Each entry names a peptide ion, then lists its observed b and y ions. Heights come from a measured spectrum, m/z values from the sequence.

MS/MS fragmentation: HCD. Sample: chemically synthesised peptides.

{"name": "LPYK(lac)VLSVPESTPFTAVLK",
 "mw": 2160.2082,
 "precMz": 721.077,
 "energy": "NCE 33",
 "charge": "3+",
 "mass_to_charge": [147.113, 211.144, 260.197, 359.265, 388.239, 430.302, 531.350, 574.324, 595.327, 643.356, 673.392, 678.419, 742.406, 775.471, 786.476, 873.508, 876.519, 963.551, 972.576, 1092.594, 1189.646],
 "RelativeIntensity": [36, 25, 16, 10, 26, 8, 13, 29, 55, 9, 69, 13, 31, 100, 22, 14, 16, 59, 18, 27, 34],
 "ann": ["y1", "b2", "y2", "y3", "y7 2+", "y4", "y5", "b4", "y11 2+", "b11 2+", "b5", "y6", "b13 2+", "y7", "b6", "b7", "y8", "y9", "b8", "y10", "y11"]}

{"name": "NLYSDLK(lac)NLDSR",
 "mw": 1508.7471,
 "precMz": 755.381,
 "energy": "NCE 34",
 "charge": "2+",
 "mass_to_charge": [175.119, 228.134, 262.151, 377.178, 391.198, 490.262, 604.305, 804.421, 917.505, 1032.532, 1119.564, 1282.627],
 "RelativeIntensity": [33, 49, 63, 13, 28, 8, 38, 38, 45, 42, 100, 84],
 "ann": ["y1", "b2", "y2", "y3", "b3", "y4", "y5", "y6", "y7", "y8", "y9", "y10"]}

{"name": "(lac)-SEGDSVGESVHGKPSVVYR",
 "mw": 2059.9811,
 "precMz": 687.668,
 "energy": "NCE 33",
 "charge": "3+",
 "mass_to_charge": [160.060, 175.119, 289.103, 338.182, 346.124, 360.706, 437.251, 461.151, 521.793, 548.183, 571.327, 614.844, 623.351, 679.365, 707.875, 720.404, 757.410, 800.926, 848.499, 858.439, 886.950, 905.520, 951.471, 1042.579, 1141.648, 1228.680, 1414.744],
 "RelativeIntensity": [9, 26, 14, 4, 10, 3, 4, 7, 23, 5, 2, 11, 2, 9, 100, 53, 29, 36, 9, 20, 67, 46, 4, 35, 5, 5, 5],
 "ann": ["b1", "y1", "b2", "y2", "b3", "y6 2+", "y3", "b4", "y9 2+", "b5", "y10 2+", "y11 2+", "y5", "y12 2+", "y13 2+", "y6", "y14 2+", "y15 2+", "y7", "y16 2+", "y17 2+", "y8", "y18 2+", "y9", "y10", "y11", "y13"]}

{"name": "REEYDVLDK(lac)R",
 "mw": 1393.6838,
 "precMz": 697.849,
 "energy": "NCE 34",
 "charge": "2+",
 "mass_to_charge": [175.119, 286.151, 375.235, 415.194, 490.262, 578.257, 603.346, 693.284, 702.414, 792.352, 817.441, 905.436, 980.505, 1020.463, 1109.547, 1220.579, 1238.590],
 "RelativeIntensity": [16, 3, 100, 6, 2, 2, 1, 25, 15, 5, 3, 5, 4, 70, 3, 3, 6],
 "ann": ["y1", "b2", "y2", "b3", "y3", "b4", "y4", "b5", "y5", "b6", "y6", "b7", "y7", "b8", "y8", "b9", "y9"]}

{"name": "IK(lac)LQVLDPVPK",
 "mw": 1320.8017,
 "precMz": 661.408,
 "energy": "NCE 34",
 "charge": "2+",
 "mass_to_charge": [147.113, 244.166, 314.207, 343.234, 427.292, 440.287, 555.314, 555.350, 654.419, 668.398, 767.466, 882.529, 895.525, 1008.609, 1208.725],
 "RelativeIntensity": [11, 100, 67, 2, 17, 60, 6, 6, 9, 11, 15, 3, 19, 56, 5],
 "ann": ["y1", "y2", "b2", "y3", "b3", "y4", "y5", "b4", "b5", "y6", "y7", "b7", "y8", "y9", "y10"]}

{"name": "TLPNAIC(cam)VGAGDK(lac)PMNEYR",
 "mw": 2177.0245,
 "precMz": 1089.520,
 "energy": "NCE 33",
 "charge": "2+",
 "mass_to_charge": [175.119, 215.139, 338.182, 467.225, 497.272, 809.361, 1009.477, 1038.996, 1124.504, 1181.526, 1252.563, 1309.584, 1408.653],
 "RelativeIntensity": [19, 7, 23, 7, 13, 51, 83, 33, 6, 34, 24, 100, 44],
 "ann": ["y1", "b2", "y2", "y3", "b5", "y6", "y7", "y18 2+", "y8", "y9", "y10", "y11", "y12"]}

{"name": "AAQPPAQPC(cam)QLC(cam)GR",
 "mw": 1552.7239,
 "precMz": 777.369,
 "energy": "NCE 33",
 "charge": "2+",
 "mass_to_charge": [143.081, 175.119, 232.140, 271.140, 368.193, 392.171, 445.702, 465.246, 505.255, 509.731, 536.283, 593.776, 633.314, 642.303, 664.341, 793.344, 890.397, 1018.456, 1089.493, 1162.567, 1186.546, 1283.598, 1411.657],
 "RelativeIntensity": [5, 4, 2, 4, 2, 3, 3, 1, 2, 1, 1, 10, 2, 100, 2, 2, 46, 6, 7, 1, 26, 39, 1],
 "ann": ["b2", "y1", "y2", "b3", "b4", "y3", "y7 2+", "b5", "y4", "y8 2+", "b6", "y10 2+", "y5", "y11 2+", "b7", "y6", "y7", "y8", "y9", "b11", "y10", "y11", "y12"]}

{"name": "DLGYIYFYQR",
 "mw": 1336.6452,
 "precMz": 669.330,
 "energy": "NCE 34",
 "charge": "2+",
 "mass_to_charge": [175.119, 229.118, 286.140, 303.178, 449.203, 466.241, 562.287, 613.309, 776.373, 872.419, 889.457, 1052.520, 1109.542],
 "RelativeIntensity": [21, 39, 49, 5, 12, 13, 1, 30, 100, 2, 74, 15, 60],
 "ann": ["y1", "b2", "b3", "y2", "b4", "y3", "b5", "y4", "y5", "b7", "y6", "y7", "y8"]}

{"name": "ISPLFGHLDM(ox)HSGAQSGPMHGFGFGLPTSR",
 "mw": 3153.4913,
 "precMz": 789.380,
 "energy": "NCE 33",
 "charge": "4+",
 "mass_to_charge": [175.119, 201.123, 460.251, 630.357, 777.425, 834.447, 847.390, 866.397, 902.433, 915.420, 945.949, 985.466, 1014.476, 1014.479, 1038.537, 1175.596],
 "RelativeIntensity": [63, 38, 53, 28, 32, 58, 19, 31, 52, 81, 21, 27, 34, 34, 100, 25],
 "ann": ["y1", "b2", "y4", "y6", "y7", "y8", "y24 3+", "y25 3+", "y18 2+", "y26 3+", "y19 2+", "y28 3+", "y29 3+", "y20 2+", "y10", "y11"]}

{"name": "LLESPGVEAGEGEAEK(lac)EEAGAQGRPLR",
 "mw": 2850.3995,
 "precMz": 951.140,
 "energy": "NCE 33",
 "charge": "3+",
 "mass_to_charge": [175.119, 227.175, 356.218, 385.256, 443.250, 885.442, 978.474, 1013.993, 1078.514, 1128.049, 1156.559, 1205.086, 1248.602, 1313.123, 1383.734],
 "RelativeIntensity": [16, 25, 6, 4, 4, 21, 29, 28, 36, 8, 23, 100, 21, 34, 7],
 "ann": ["y1", "b2", "b3", "y3", "b4", "y16 2+", "y18 2+", "y19 2+", "y20 2+", "y21 2+", "y22 2+", "y23 2+", "y24 2+", "y25 2+", "y12"]}

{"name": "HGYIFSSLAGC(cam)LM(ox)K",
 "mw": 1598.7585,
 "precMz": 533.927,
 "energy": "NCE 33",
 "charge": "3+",
 "mass_to_charge": [147.113, 195.088, 294.148, 309.655, 312.646, 358.151, 407.232, 471.235, 618.303, 624.284, 705.336, 792.367, 905.452],
 "RelativeIntensity": [15, 18, 27, 12, 4, 32, 13, 100, 34, 15, 14, 41, 7],
 "ann": ["y1", "b2", "y2", "b5 2+", "y5 2+", "b3", "y3", "b4", "b5", "y5", "b6", "b7", "b8"]}

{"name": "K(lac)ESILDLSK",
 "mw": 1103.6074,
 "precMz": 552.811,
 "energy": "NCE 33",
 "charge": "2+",
 "mass_to_charge": [147.113, 234.145, 330.166, 347.229, 417.198, 462.256, 530.282, 575.340, 643.366, 688.424, 758.393, 775.456, 871.477, 904.499, 958.509],
 "RelativeIntensity": [36, 39, 41, 35, 25, 24, 5, 30, 2, 13, 7, 100, 1, 30, 2],
 "ann": ["y1", "y2", "b2", "y3", "b3", "y4", "b4", "y5", "b5", "y6", "b6", "y7", "b7", "y8", "b8"]}

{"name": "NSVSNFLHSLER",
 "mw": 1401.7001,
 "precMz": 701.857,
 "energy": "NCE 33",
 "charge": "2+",
 "mass_to_charge": [175.119, 202.082, 301.151, 304.162, 377.714, 388.183, 417.246, 451.248, 504.278, 508.270, 551.786, 601.320, 641.337, 644.836, 649.294, 754.421, 899.437, 901.489, 1015.532, 1102.564, 1201.632, 1288.664],
 "RelativeIntensity": [22, 35, 22, 5, 1, 4, 7, 3, 28, 5, 17, 8, 51, 5, 6, 37, 2, 25, 29, 100, 15, 2],
 "ann": ["y1", "b2", "b3", "y2", "y6 2+", "b4", "y3", "y7 2+", "y4", "y8 2+", "y9 2+", "y10 2+", "y5", "y11 2+", "b6", "y6", "b8", "y7", "y8", "y9", "y10", "y11"]}

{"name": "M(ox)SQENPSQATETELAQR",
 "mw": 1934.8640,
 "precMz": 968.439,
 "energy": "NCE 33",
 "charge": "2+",
 "mass_to_charge": [175.119, 235.075, 303.178, 363.133, 374.215, 487.299, 492.176, 606.219, 616.341, 665.833, 717.389, 846.432, 918.362, 947.479, 1018.516, 1146.575, 1233.607, 1330.660, 1444.703, 1573.745],
 "RelativeIntensity": [53, 9, 4, 21, 13, 15, 11, 9, 4, 4, 13, 12, 3, 25, 38, 12, 14, 100, 26, 10],
 "ann": ["y1", "b2", "y2", "b3", "y3", "y4", "b4", "b5", "y5", "y12 2+", "y6", "y7", "b8", "y8", "y9", "y10", "y11", "y12", "y13", "y14"]}